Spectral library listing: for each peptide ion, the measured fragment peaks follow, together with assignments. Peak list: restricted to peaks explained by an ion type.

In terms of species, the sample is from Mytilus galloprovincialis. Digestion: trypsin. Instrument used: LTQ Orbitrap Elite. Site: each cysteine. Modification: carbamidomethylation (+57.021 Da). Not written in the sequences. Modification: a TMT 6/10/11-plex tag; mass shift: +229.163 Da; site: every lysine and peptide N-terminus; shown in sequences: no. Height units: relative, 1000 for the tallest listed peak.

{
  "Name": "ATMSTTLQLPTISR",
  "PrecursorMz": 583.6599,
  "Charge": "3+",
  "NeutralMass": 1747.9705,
  "masses": [175.118, 181.095, 199.107, 230.168, 245.123, 262.148, 301.204, 358.205, 402.251, 476.278, 533.290, 573.331, 602.310, 620.322, 686.414, 693.373, 703.359, 721.369, 797.451, 804.406, 814.472, 822.418],
  "heights": [258, 117, 178, 570, 153, 120, 122, 100, 350, 138, 436, 1000, 106, 402, 336, 112, 352, 396, 133, 490, 286, 515],
  "label": ["y1", "internal PT-H2O", "internal PT", "tag ion", "y2-NH3", "y2", "b1", "y3-NH3", "b2", "y4", "b3", "y5", "b4-H2O", "b4", "y6", "a5", "b5-H2O", "b5", "y7-NH3", "b6-H2O", "y7", "b6"]
}
Confidence: 99%